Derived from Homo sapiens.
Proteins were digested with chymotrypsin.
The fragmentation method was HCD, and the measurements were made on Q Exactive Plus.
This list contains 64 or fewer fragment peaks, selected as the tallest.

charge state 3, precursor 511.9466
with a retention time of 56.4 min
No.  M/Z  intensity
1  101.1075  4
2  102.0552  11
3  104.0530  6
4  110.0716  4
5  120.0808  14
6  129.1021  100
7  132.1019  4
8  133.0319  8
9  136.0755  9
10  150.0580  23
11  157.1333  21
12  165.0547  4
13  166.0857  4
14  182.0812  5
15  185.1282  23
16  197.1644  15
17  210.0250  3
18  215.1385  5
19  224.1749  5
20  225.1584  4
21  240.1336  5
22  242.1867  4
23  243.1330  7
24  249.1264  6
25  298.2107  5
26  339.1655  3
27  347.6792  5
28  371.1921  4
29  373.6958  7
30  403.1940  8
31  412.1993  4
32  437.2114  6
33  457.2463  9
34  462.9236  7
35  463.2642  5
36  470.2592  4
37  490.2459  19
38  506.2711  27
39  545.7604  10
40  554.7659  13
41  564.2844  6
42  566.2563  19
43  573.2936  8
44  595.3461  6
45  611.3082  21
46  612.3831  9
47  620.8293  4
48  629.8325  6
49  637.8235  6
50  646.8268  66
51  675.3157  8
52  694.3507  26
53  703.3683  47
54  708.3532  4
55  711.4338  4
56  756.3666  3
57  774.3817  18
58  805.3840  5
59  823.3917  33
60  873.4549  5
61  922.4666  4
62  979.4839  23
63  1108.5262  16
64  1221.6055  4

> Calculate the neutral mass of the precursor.
Neutral mass = 3 × (m/z − 1.00728) = 1532.818 Da.

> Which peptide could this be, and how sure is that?
KLALEGVEKERDF
Reliability: almost certain
Close rivals: none found

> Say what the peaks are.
{"a1": 101.1075, "imm(E)": 102.0552, "imm(F)": 120.0808, "LA-CO internal": 157.1333, "y1": 166.0857, "LA internal": 185.1282, "LE-CO internal": 215.1385, "b2-H2O": 224.1749, "b2-NH3": 225.1584, "b2": 242.1867, "LE internal": 243.1330, "LAL internal": 298.2107, "y5-NH3²⁺": 339.1655, "y5²⁺": 347.6792, "ALEG internal": 371.1921, "y6-H2O²⁺": 403.1940, "y6²⁺": 412.1993, "y3": 437.2114, "y8²⁺": 490.2459, "precursor-NH3³⁺": 506.2711, "y9-H2O²⁺": 545.7604, "y9²⁺": 554.7659, "y4": 566.2563, "b6-NH3": 595.3461, "y10²⁺": 611.3082, "y11-H2O²⁺": 637.8235, "y11²⁺": 646.8268, "y5": 694.3507, "y12²⁺": 703.3683, "b7": 711.4338, "y6-H2O": 805.3840, "y6": 823.3917, "y7": 922.4666, "y8": 979.4839, "y9": 1108.5262, "y10": 1221.6055}

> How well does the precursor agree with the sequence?
Calculated m/z: 511.9472; error: -1.2 ppm.

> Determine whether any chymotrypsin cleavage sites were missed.
The chain stayed uncut after L2 and L4, which makes 2.

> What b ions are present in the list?
b2 and b7.